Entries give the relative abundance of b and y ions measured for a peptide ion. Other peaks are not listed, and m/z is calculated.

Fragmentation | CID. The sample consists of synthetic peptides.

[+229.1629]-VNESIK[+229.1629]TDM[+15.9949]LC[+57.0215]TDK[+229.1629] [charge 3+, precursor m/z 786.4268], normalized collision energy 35
376.276 38 y1
565.353 12 b6++
614.791 12 y8++
673.390 100 b8++
893.478 12 y11++
991.502 62 b13++
1012.500 25 y6
1015.021 12 y13++

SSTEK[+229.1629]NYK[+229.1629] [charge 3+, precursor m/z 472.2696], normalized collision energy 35
175.071 16 b2
188.642 2 y1++
270.173 2 y2++
276.119 2 b3
327.195 5 y3++
376.276 100 y1
381.713 20 b5++
405.162 5 b4
438.735 23 b6++
505.824 18 y4++
520.267 48 b7++
539.339 36 y2
570.345 18 y5++
620.869 21 y6++
653.382 32 y3
762.419 4 b5

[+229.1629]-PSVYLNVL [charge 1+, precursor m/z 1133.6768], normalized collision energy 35
414.255 25 b2
513.323 61 b3
676.387 89 b4
789.471 64 b5
807.461 7 y7
903.514 100 b6
1002.582 96 b7

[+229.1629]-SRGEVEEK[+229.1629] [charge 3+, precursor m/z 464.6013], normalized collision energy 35
188.642 12 y1++
237.155 15 b2++
265.666 8 b3++
317.202 10 b1
330.187 81 b4++
367.218 8 y4++
376.276 100 y1
379.722 15 b5++
444.243 98 b6++
460.250 6 y6++
473.303 8 b2
505.318 92 y2
508.764 46 b7++
530.325 2 b3
538.301 4 y7++
634.361 63 y3
659.367 6 b4
733.429 27 y4
862.472 4 y5
887.478 4 b6
919.493 6 y6
1016.521 4 b7

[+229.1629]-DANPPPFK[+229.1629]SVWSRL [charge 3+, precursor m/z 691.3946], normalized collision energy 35
345.197 17 b1
416.234 10 b2
530.277 55 b3
552.840 2 y7++
561.314 7 y4
626.374 5 y8++
627.330 5 b4
660.383 5 y5
663.385 21 b8++
674.901 12 y9++
706.901 10 b9++
723.427 21 y10++
724.383 2 b5
747.415 10 y6
756.435 17 b10++
771.953 100 y11++
821.435 5 b6
828.975 14 y12++
849.474 7 b11++
864.493 29 y13++
892.990 10 b12++
1348.794 5 y9
1445.847 2 y10

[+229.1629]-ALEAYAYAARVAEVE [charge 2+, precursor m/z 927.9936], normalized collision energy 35
301.207 8 b1
414.291 9 b2
543.334 22 b3
614.371 16 b4
655.359 13 b10++
702.378 4 y6
704.893 7 b11++
740.411 17 b12++
773.415 6 y7
777.434 17 b5
804.933 100 b13++
844.452 10 y8
848.472 23 b6
854.467 61 b14++
1007.516 15 y9
1011.535 12 b7
1078.553 19 y10
1082.572 7 b8
1153.609 5 b9
1241.616 17 y11
1309.710 2 b10
1312.653 25 y12
1408.779 1 b11
1441.696 13 y13
1479.816 2 b12
1554.780 13 y14
1608.858 1 b13